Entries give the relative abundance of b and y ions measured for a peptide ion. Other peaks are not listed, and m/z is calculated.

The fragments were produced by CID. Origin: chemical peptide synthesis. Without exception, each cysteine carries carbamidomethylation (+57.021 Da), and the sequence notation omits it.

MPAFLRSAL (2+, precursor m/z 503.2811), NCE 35
	874.515: 26 (y8)
	874.460: 26 (b8)
	803.423: 1 (b7)
	777.462: 25 (y7)
	716.391: 2 (b6)
	706.425: 18 (y6)
	560.290: 7 (b5)
	559.356: 19 (y5)
	447.206: 8 (b4)
	446.272: 7 (y4)
	437.761: 100 (y8^2)
	437.734: 100 (b8^2)
	402.215: 1 (b7^2)
	389.235: 2 (y7^2)
	358.699: 1 (b6^2)
	353.716: 1 (y6^2)
	300.138: 10 (b3)
	290.171: 1 (y3)
	280.182: 1 (y5^2)
	229.101: 4 (b2)
	223.640: 1 (y4^2)
	203.139: 1 (y2)

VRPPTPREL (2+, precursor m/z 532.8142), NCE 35
	933.526: 1 (b8)
	809.452: 100 (y7)
	804.484: 1 (b7)
	712.399: 3 (y6)
	648.383: 1 (b6)
	615.346: 1 (y5)
	551.330: 7 (b5)
	514.298: 6 (y4)
	483.280: 2 (y8^2)
	467.267: 9 (b8^2)
	450.282: 1 (b4)
	417.246: 1 (y3)
	405.229: 21 (y7^2)
	402.746: 10 (b7^2)
	353.230: 1 (b3)
	308.177: 1 (y5^2)
	276.169: 1 (b5^2)
	261.145: 1 (y2)
	256.177: 33 (b2)

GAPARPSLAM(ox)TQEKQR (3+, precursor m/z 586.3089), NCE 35
	1454.742: 1 (b14)
	1326.647: 2 (b13)
	1304.663: 1 (y11)
	1207.610: 1 (y10)
	1197.604: 1 (b12)
	1120.578: 1 (y9)
	1069.546: 2 (b11)
	1007.494: 1 (y8)
	968.498: 4 (b10)
	936.457: 4 (y7)
	850.449: 1 (y15^2)
	821.463: 15 (b9)
	814.930: 100 (y14^2)
	791.904: 11 (b15^2)
	789.421: 21 (y6)
	766.404: 12 (y13^2)
	750.426: 10 (b8)
	730.886: 4 (y12^2)
	727.875: 5 (b14^2)
	688.374: 14 (y5)
	663.827: 5 (b13^2)
	652.835: 11 (y11^2)
	637.342: 3 (b7)
	604.309: 2 (y10^2)
	599.306: 4 (b12^2)
	560.315: 23 (y4)
	550.310: 11 (b6)
	535.277: 6 (b11^2)
	484.753: 7 (b10^2)
	468.732: 5 (y7^2)
	453.257: 10 (b5)
	431.272: 15 (y3)
	411.235: 4 (b9^2)
	395.214: 9 (y6^2)
	375.716: 1 (b8^2)
	344.690: 2 (y5^2)
	319.174: 1 (b7^2)
	303.178: 7 (y2)
	280.661: 1 (y4^2)
	227.132: 1 (b5^2)
	226.119: 1 (b3)
	216.140: 3 (y3^2)
	175.119: 1 (y1)

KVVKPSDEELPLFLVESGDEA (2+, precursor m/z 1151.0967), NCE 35
	1974.954: 4 (y18)
	1968.069: 1 (b18)
	1911.047: 1 (b17)
	1846.859: 13 (y17)
	1824.015: 9 (b16)
	1749.807: 1 (y16)
	1694.973: 35 (b15)
	1662.775: 1 (y15)
	1595.904: 35 (b14)
	1547.748: 4 (y14)
	1482.820: 39 (b13)
	1418.705: 1 (y13)
	1335.752: 28 (b12)
	1289.662: 8 (y12)
	1222.668: 4 (b11)
	1176.578: 35 (y11)
	1125.615: 100 (b10)
	1106.573: 35 (b20^2)
	1079.526: 2 (y10)
	1042.052: 44 (b19^2)
	1037.515: 3 (y19^2)
	1012.531: 15 (b9)
	987.981: 1 (y18^2)
	984.538: 5 (b18^2)
	966.441: 8 (y9)
	956.027: 10 (b17^2)
	912.511: 11 (b16^2)
	883.488: 6 (b8)
	847.990: 11 (b15^2)
	819.373: 9 (y8)
	798.456: 7 (b14^2)
	754.446: 12 (b7)
	741.914: 4 (b13^2)
	706.289: 9 (y7)
	668.380: 1 (b12^2)
	639.419: 1 (b6)
	611.838: 1 (b11^2)
	607.221: 8 (y6)
	563.311: 1 (b10^2)
	552.387: 1 (b5)
	478.178: 6 (y5)
	455.334: 6 (b4)
	391.146: 1 (y4)
	334.124: 1 (y3)
	327.239: 1 (b3)

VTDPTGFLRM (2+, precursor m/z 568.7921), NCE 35
	1037.508: 6 (y9)
	987.526: 3 (b9)
	936.461: 72 (y8)
	831.425: 8 (b8)
	821.434: 100 (y7)
	724.381: 9 (y6)
	718.341: 12 (b7)
	623.333: 19 (y5)
	519.258: 7 (y9^2)
	514.251: 5 (b5)
	494.267: 25 (b9^2)
	468.734: 63 (y8^2)
	419.243: 18 (y3)
	413.203: 2 (b4)
	411.221: 45 (y7^2)
	362.694: 2 (y6^2)
	316.150: 18 (b3)
	312.170: 1 (y5^2)
	306.159: 11 (y2)
	201.123: 13 (b2)

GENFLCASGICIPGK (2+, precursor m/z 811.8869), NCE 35
	1476.661: 1 (b14)
	1436.703: 1 (y13)
	1419.640: 2 (b13)
	1322.660: 100 (y12)
	1322.587: 100 (b12)
	1209.503: 10 (b11)
	1175.591: 13 (y11)
	1062.507: 38 (y10)
	1049.472: 17 (b10)
	936.388: 3 (b9)
	902.476: 19 (y9)
	879.367: 8 (b8)
	831.439: 25 (y8)
	792.334: 9 (b7)
	744.407: 24 (y7)
	721.297: 7 (b6)
	718.855: 4 (y13^2)
	687.386: 8 (y6)
	661.833: 1 (y12^2)
	588.299: 1 (y11^2)
	574.302: 29 (y5)
	561.267: 10 (b5)
	448.183: 4 (b4)
	416.223: 1 (y8^2)
	414.271: 9 (y4)
	372.707: 1 (y7^2)
	301.187: 74 (y3)
	301.114: 74 (b3)

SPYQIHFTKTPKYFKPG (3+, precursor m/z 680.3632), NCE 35
	1591.827: 1 (b13)
	1450.784: 1 (y12)
	1428.763: 1 (b12)
	1313.725: 1 (y11)
	1203.616: 4 (b10)
	1166.657: 1 (y10)
	1102.568: 9 (b9)
	1065.609: 1 (y9)
	982.525: 3 (b16^2)
	976.525: 4 (y16^2)
	974.473: 4 (b8)
	937.514: 4 (y8)
	933.999: 100 (b15^2)
	927.999: 25 (y15^2)
	873.425: 5 (b7)
	869.951: 13 (b14^2)
	846.467: 24 (y14^2)
	836.466: 17 (y7)
	796.417: 7 (b13^2)
	782.438: 23 (y13^2)
	739.414: 4 (y6)
	726.357: 25 (b6)
	725.896: 25 (y12^2)
	714.885: 5 (b12^2)
	657.366: 11 (y11^2)
	611.319: 13 (y5)
	602.311: 14 (b10^2)
	589.298: 34 (b5)
	551.788: 7 (b9^2)
	533.308: 5 (y9^2)
	476.214: 10 (b4)
	469.261: 10 (y8^2)
	448.255: 2 (y4)
	437.216: 1 (b7^2)
	418.737: 6 (y7^2)
	370.211: 2 (y6^2)
	348.155: 4 (b3)
	306.163: 1 (y5^2)
	301.187: 3 (y3)

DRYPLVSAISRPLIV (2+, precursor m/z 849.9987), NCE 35
	1468.827: 2 (b13)
	1427.862: 8 (y13)
	1355.743: 1 (b12)
	1264.799: 15 (y12)
	1258.690: 1 (b11)
	1167.746: 2 (y11)
	1102.589: 4 (b10)
	1054.662: 8 (y10)
	1015.557: 8 (b9)
	955.594: 31 (y9)
	902.473: 9 (b8)
	868.561: 7 (y8)
	831.436: 5 (b7)
	797.524: 15 (y7)
	792.485: 100 (y14^2)
	744.404: 20 (b6)
	684.440: 10 (y6)
	678.375: 9 (b12^2)
	645.336: 8 (b5)
	629.849: 39 (b11^2)
	597.408: 5 (y5)
	584.377: 2 (y11^2)
	532.251: 2 (b4)
	508.282: 1 (b9^2)
	478.300: 1 (y9^2)
	441.307: 6 (y4)
	435.199: 6 (b3)
	416.222: 1 (b7^2)
	344.254: 2 (y3)
	272.135: 11 (b2)

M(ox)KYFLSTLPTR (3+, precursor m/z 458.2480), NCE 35
	1000.517: 2 (b8)
	887.433: 6 (b7)
	787.467: 2 (y7)
	786.385: 4 (b6)
	699.353: 8 (b5)
	674.383: 8 (y6)
	613.351: 1 (y10^2)
	599.812: 1 (b10^2)
	587.351: 10 (y5)
	586.269: 2 (b4)
	549.303: 1 (y9^2)
	549.289: 1 (b9^2)
	500.762: 58 (b8^2)
	486.303: 19 (y4)
	444.220: 12 (b7^2)
	439.201: 3 (b3)
	394.237: 9 (y7^2)
	393.696: 9 (b6^2)
	373.219: 100 (y3)
	350.180: 11 (b5^2)
	337.695: 9 (y6^2)
	294.179: 5 (y5^2)
	293.638: 1 (b4^2)
	276.167: 3 (y2)
	276.138: 3 (b2)
	243.655: 3 (y4^2)
	220.104: 1 (b3^2)
	187.113: 7 (y3^2)
	175.119: 1 (y1)

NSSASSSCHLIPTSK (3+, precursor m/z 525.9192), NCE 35
	1216.599: 1 (y11)
	1042.535: 1 (y9)
	1031.421: 1 (b10)
	955.503: 1 (y8)
	795.472: 2 (y7)
	731.354: 10 (y14^2)
	715.322: 1 (b14^2)
	687.838: 100 (y13^2)
	671.806: 1 (b13^2)
	658.413: 1 (y6)
	644.322: 51 (y12^2)
	621.283: 1 (b12^2)
	621.247: 1 (b7)
	608.803: 36 (y11^2)
	572.756: 1 (b11^2)
	565.287: 6 (y10^2)
	545.329: 1 (y5)
	534.215: 1 (b6)
	478.255: 1 (y8^2)
	459.672: 1 (b9^2)
	447.183: 1 (b5)
	432.245: 6 (y4)
	398.240: 2 (y7^2)
	360.151: 1 (b4)
	335.193: 1 (y3)
	329.710: 1 (y6^2)
	289.114: 2 (b3)
	273.168: 1 (y5^2)
	234.145: 1 (y2)
	202.082: 10 (b2)

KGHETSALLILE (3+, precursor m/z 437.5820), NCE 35
	1050.594: 11 (b10)
	937.510: 19 (b9)
	859.513: 1 (y8)
	824.426: 2 (b8)
	758.466: 1 (y7)
	711.342: 1 (b7)
	671.434: 1 (y6)
	640.305: 1 (b6)
	600.397: 1 (y5)
	563.311: 1 (y10^2)
	553.273: 1 (b5)
	487.313: 6 (y4)
	452.225: 1 (b4)
	412.717: 5 (b8^2)
	374.229: 12 (y3)
	356.175: 2 (b7^2)
	323.183: 1 (b3)
	320.656: 1 (b6^2)
	277.140: 1 (b5^2)
	261.145: 100 (y2)
	226.616: 1 (b4^2)
	186.124: 1 (b2)
	162.095: 1 (b3^2)
	148.060: 79 (y1)

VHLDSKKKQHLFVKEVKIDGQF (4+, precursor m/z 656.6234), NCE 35
	1422.799: 1 (y12)
	1314.764: 1 (b11)
	1309.715: 1 (y11)
	1201.680: 1 (b10)
	1165.671: 1 (b20^2)
	1162.647: 2 (y10)
	1137.634: 1 (y19^2)
	1137.160: 1 (b19^2)
	1080.120: 3 (y18^2)
	1079.647: 3 (b18^2)
	1064.621: 4 (b9)
	1063.578: 5 (y9)
	1036.604: 1 (y17^2)
	972.557: 4 (y16^2)
	959.057: 8 (b16^2)
	936.562: 13 (b8)
	935.483: 25 (y8)
	909.523: 6 (b15^2)
	908.509: 12 (y15^2)
	845.002: 19 (b14^2)
	844.462: 19 (y14^2)
	808.468: 17 (b7)
	806.441: 10 (y7)
	780.954: 50 (b13^2)
	780.433: 5 (y13^2)
	777.450: 27 (b20^3)
	758.758: 100 (y19^3)
	731.420: 18 (b12^2)
	720.416: 56 (y18^3)
	711.903: 5 (y12^2)
	707.372: 7 (y6)
	691.405: 4 (y17^3)
	682.405: 11 (b17^3)
	680.373: 6 (b6)
	657.886: 1 (b11^2)
	648.707: 19 (y16^3)
	639.707: 41 (b16^3)
	606.684: 24 (b15^3)
	601.344: 25 (b10^2)
	579.277: 7 (y5)
	563.670: 21 (b14^3)
	563.310: 3 (y14^3)
	552.278: 7 (b5)
	532.814: 4 (b9^2)
	532.293: 5 (y9^2)
	520.972: 15 (b13^3)
	487.949: 10 (b12^3)
	474.938: 1 (y12^3)
	468.785: 8 (b8^2)
	468.245: 1 (y8^2)
	466.193: 5 (y4)
	465.246: 16 (b4)
	438.926: 5 (b11^3)
	437.243: 1 (y11^3)
	404.737: 6 (b7^2)
	403.724: 1 (y7^2)
	401.232: 1 (b10^3)
	388.220: 1 (y10^3)
	355.545: 2 (b9^3)
	355.198: 2 (y9^3)
	354.190: 1 (y6^2)
	351.166: 5 (y3)
	350.219: 12 (b3)
	294.145: 3 (y2)
	270.161: 1 (b7^3)
	237.135: 30 (b2)
	233.126: 1 (b4^2)
	227.462: 1 (b6^3)